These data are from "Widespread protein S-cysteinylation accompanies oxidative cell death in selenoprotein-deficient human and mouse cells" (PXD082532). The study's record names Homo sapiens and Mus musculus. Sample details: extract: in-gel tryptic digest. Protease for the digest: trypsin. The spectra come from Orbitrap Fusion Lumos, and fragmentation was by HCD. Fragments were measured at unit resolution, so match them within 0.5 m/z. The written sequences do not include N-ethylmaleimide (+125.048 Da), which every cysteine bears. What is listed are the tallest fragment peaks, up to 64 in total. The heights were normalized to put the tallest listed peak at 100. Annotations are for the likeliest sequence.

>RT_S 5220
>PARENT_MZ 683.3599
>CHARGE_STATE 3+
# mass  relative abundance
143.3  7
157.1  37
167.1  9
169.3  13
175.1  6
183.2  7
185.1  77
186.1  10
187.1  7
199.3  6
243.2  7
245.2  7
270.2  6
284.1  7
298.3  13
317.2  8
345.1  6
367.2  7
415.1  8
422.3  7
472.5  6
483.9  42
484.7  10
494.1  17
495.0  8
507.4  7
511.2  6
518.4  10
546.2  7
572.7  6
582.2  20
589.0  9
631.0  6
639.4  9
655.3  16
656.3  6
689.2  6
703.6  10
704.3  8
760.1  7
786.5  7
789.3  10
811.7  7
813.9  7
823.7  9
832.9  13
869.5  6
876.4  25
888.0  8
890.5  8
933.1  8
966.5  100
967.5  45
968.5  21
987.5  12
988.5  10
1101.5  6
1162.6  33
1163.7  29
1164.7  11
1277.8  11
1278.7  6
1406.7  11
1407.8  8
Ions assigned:
a2 or y1-H2O	157.1
b2-H2O	167.1
y1	175.1
b2	185.1
a3	270.2
b3	298.3
b4-H2O	367.2
b6-H2O	511.2
y4	518.4
y10²⁺	582.2
y11²⁺	639.4
y5	655.3
y5+i	656.3
y14²⁺	789.3
y15-H2O²⁺	823.7
y15²⁺	832.9
y7	869.5
y16²⁺	876.4
y8	966.5
y8+i	967.5
y10	1162.6
y10+i	1163.7
y11	1277.8
y11+i	1278.7
y12	1406.7
y12+i	1407.8
Possible sequences:
1) (ac)-AAISSGIEDPVPTLHLTER (80%)